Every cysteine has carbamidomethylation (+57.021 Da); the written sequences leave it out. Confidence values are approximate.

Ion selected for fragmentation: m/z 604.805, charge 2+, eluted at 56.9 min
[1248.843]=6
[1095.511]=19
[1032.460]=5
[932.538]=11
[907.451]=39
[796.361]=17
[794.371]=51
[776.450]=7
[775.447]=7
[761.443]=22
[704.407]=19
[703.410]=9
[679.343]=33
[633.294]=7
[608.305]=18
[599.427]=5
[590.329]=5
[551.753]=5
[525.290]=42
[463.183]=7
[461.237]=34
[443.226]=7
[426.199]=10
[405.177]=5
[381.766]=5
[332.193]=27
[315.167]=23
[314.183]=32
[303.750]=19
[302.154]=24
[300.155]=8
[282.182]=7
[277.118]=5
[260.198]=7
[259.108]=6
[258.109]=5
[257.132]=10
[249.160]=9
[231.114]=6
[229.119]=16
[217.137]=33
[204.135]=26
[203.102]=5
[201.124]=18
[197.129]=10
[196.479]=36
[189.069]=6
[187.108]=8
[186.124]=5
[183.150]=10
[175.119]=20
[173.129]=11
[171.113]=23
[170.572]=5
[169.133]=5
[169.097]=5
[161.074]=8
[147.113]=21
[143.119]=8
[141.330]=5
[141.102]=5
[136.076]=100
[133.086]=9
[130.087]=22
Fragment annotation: {"y1-17": 130.087, "a2": 143.119, "y1": 147.113, "b2": 171.113, "y2-18": 186.124, "y2-17": 187.108, "y2": 204.135, "LDA internal": 300.155, "b3": 302.154, "y3-18": 314.183, "y3-17": 315.167, "y3": 332.193, "FEQ internal": 405.177, "y4-18": 443.226, "y4": 461.237, "DAFE internal": 463.183, "y5": 608.305, "y6": 679.343, "y7": 794.371, "y8": 907.451, "y10": 1095.511}
Sequence: LGMLDAFEQGK
Estimated confidence: 99%
PTMs: none
Formula: C53H85N13O17S
Theoretical neutral mass: 1207.5907 Da
Explained intensity: 44%
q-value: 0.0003
Measured neutral mass: 1207.595 Da

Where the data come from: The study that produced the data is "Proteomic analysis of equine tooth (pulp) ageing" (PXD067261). The origin of the sample is Equus caballus. Sample details: material: dental pulp of cheek tooth; extract: guanidine hydrochloride extract. Cleaved with trypsin. Spectrometer: Q Exactive HF.